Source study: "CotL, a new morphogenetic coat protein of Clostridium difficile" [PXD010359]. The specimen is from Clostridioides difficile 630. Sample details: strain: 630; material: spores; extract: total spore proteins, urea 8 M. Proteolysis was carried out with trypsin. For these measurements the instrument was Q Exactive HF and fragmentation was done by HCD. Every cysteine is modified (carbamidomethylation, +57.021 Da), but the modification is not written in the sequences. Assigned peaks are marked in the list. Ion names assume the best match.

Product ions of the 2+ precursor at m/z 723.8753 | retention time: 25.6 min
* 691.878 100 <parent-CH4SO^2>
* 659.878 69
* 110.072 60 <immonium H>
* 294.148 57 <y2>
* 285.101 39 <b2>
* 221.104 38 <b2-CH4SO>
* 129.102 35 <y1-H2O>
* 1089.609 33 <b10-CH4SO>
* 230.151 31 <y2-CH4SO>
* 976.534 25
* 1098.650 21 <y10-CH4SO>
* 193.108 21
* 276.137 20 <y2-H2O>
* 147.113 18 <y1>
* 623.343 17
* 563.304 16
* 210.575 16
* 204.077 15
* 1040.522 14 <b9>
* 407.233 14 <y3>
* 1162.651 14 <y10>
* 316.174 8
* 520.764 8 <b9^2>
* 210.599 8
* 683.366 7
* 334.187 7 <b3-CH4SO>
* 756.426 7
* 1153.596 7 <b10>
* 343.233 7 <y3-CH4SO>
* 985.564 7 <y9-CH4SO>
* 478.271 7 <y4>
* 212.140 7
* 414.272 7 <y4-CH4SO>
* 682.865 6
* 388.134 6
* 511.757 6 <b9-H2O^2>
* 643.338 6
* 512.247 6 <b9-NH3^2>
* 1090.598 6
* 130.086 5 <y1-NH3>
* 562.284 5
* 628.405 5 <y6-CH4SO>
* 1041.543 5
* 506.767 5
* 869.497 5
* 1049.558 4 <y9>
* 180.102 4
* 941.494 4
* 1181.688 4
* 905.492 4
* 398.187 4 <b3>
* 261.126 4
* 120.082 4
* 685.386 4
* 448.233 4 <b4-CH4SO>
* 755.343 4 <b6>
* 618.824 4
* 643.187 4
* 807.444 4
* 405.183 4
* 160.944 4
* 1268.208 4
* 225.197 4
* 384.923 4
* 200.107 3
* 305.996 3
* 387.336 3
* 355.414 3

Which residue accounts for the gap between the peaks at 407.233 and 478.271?
Delta = 71.038; match: alanine (A) (residue mass 71.037).

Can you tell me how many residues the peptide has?
Its length is 12 residues.

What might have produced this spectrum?
HM[Oxidation]INKDTLAIM[Oxidation]K
Match confidence: secure
Next best: none